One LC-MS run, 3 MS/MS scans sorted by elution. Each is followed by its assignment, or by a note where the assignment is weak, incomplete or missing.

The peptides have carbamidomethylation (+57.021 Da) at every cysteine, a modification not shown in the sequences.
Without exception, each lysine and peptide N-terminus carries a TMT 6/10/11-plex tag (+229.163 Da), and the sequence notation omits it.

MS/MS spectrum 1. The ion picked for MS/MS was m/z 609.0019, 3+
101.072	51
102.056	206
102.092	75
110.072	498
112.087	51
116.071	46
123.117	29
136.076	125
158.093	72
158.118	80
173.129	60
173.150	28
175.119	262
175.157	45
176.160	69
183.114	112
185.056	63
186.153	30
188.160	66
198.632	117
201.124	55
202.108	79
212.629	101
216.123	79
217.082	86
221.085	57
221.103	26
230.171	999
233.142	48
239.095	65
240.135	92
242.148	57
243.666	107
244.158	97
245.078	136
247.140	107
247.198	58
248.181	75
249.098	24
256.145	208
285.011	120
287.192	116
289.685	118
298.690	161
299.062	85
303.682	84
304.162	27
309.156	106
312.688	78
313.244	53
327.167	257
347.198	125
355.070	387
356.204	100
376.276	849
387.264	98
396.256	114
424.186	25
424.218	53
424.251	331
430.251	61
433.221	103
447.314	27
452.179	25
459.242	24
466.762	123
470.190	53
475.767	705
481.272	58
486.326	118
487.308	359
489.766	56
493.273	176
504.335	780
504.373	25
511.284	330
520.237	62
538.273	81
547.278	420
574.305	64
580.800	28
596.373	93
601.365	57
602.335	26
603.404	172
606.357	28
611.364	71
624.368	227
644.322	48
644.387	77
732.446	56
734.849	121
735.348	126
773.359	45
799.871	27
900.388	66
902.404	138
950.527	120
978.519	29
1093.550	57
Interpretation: GHSLSD(-18.01)GLDEVQK
ID confidence: low
Runners-up: GHSLS(-18.01)DGLDEVQK - very low
Same sequence; the site is what is uncertain.
Precursor neutral mass: 1823.984 Da
What each peak is, assuming the first: y1 = 376.276; y2 = 504.335; y3 = 603.404; y4 = 732.446; b1 = 287.192; b2 = 424.251; b2++ = 212.629; b3 = 511.284; b3++ = 256.145; b4 = 624.368; b4++ = 312.688; b5++ = 356.204; b7++ = 433.221; b8 = 978.519; b8++ = 489.766; b9 = 1093.550; b9++ = 547.278; y2-H2O = 486.326; y2-NH3 = 487.308; y2-NH3++ = 244.158; b3-H2O = 493.273; b3-H2O++ = 247.140; b4-H2O = 606.357; b4-H2O++ = 303.682; b5-H2O++ = 347.198; b7-H2O++ = 424.218; b9-H2O++ = 538.273; a2 = 396.256; a4 = 596.373; a8 = 950.527; int SL-CO = 173.129; int SL-H2O = 183.114; int SD(-18.01) = 185.056; int SL = 201.124; int DE-CO = 217.082; int DE = 245.078; immonium Q = 101.072; immonium E = 102.056; immonium H = 110.072; whole tag = 230.171

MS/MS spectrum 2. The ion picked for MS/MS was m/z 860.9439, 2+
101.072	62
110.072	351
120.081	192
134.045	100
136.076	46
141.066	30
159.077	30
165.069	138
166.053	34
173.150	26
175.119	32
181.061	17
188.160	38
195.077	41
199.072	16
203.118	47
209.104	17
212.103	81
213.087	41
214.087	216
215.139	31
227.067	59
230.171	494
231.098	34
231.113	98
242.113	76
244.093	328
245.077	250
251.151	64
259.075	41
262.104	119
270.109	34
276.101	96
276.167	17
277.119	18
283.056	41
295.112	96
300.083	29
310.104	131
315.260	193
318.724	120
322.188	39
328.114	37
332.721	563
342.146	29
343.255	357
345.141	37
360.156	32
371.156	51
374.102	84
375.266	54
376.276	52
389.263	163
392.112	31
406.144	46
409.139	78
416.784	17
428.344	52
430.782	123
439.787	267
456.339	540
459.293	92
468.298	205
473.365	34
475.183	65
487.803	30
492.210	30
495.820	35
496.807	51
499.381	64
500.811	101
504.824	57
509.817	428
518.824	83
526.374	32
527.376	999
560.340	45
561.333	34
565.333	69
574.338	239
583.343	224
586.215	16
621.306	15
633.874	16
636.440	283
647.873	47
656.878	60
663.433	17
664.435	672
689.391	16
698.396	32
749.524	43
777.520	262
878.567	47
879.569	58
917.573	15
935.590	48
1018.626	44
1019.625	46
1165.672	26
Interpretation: ILAHLTGTEFM(+15.99)QD
ID confidence: high
Share of listed intensity explained: 71%; Cleavages seen: 12 of 12; Precursor neutral mass: 1719.873 Da
What each peak is: y1 = 134.045; y2 = 262.104; y3 = 409.139; b1 = 343.255; b2 = 456.339; b3 = 527.376; b4 = 664.435; b5 = 777.520; b6 = 878.567; b6++ = 439.787; b7 = 935.590; b7++ = 468.298; b8++ = 518.824; b9 = 1165.672; b9++ = 583.343; b10++ = 656.878; y2-H2O = 244.093; y2-NH3 = 245.077; y3-CH4SO = 345.141; y3-NH3 = 392.112; y4-CH4SO = 492.210; b6-H2O++ = 430.782; b7-H2O = 917.573; b7-H2O++ = 459.293; b8-H2O = 1018.626; b8-H2O++ = 509.817; b9-H2O++ = 574.338; b10-H2O++ = 647.873; a1 = 315.260; a2 = 428.344; a3 = 499.381; a4 = 636.440; a5 = 749.524; int TG-H2O = 141.066; int TG = 159.077; int AH = 209.104; int TE-H2O = 213.087; int LT = 215.139; int TE = 231.098; int HL = 251.151; int M(+15.99)Q = 276.101; int EF = 277.119; int FM(+15.99) = 295.112; int LAH = 322.188; immonium Q = 101.072; immonium H = 110.072; immonium F = 120.081; whole tag = 230.171; b8-H2O M+1 = 1019.625

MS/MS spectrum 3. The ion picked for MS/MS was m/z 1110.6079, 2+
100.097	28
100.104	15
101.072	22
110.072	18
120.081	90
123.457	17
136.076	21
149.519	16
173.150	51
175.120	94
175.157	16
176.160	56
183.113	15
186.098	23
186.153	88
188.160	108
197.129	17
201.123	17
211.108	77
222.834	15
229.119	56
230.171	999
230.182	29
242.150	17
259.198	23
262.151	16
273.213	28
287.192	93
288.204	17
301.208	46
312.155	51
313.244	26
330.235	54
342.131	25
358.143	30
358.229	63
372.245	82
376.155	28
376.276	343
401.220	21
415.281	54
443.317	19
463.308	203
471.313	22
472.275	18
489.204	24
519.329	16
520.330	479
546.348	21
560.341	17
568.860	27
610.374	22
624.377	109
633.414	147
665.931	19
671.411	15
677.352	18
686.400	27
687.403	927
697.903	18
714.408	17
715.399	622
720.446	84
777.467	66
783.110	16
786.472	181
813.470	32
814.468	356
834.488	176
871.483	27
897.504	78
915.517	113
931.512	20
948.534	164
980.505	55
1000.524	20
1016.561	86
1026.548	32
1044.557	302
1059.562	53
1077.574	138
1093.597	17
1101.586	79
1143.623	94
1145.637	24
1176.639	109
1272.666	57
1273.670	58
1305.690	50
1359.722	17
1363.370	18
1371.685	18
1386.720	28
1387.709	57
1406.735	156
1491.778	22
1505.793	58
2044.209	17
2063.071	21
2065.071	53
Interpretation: GAD(-18.01)FLVTEVENGGSLGSK
ID confidence: fairly high
Share of listed intensity explained: 78%; Cleavages seen: 15 of 17; Precursor neutral mass: 2219.201 Da
What each peak is: y1 = 376.276; y2 = 463.308; y3 = 520.330; y4 = 633.414; y5 = 720.446; y6 = 777.467; y7 = 834.488; y8 = 948.534; y9 = 1077.574; y10 = 1176.639; y11 = 1305.690; y12 = 1406.735; y13 = 1505.793; b1 = 287.192; b2 = 358.229; b5 = 715.399; b6 = 814.468; b7 = 915.517; b8 = 1044.557; b9 = 1143.623; b10 = 1272.666; b11 = 1386.720; y8-NH3 = 931.512; y9-H2O = 1059.562; b7-H2O = 897.504; b8-H2O = 1026.548; a1 = 259.198; a2 = 330.235; a5 = 687.403; a6 = 786.472; a8 = 1016.561; parent-H2O++ = 1101.586; int VT-H2O = 183.113; int VT = 201.123; int EV-H2O = 211.108; int EV = 229.119; immonium F = 120.081; whole tag = 230.171; b10 M+1 = 1273.670

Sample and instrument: The sample was obtained from Mus musculus. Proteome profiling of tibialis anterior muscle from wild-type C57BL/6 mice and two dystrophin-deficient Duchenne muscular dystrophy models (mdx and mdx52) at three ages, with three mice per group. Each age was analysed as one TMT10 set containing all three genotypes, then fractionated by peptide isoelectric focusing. Sample conditions: strain: C57BL/6 background; material: tibialis anterior muscle; health: mixed: healthy and Duchenne muscular dystrophy models; time: 16 weeks of age; multiplexed genotypes: wild type, mdx, mdx52 (3 mice each); fraction: IEF fraction 55. For digestion, trypsin was used. Data were collected with HCD fragmentation on Q Exactive.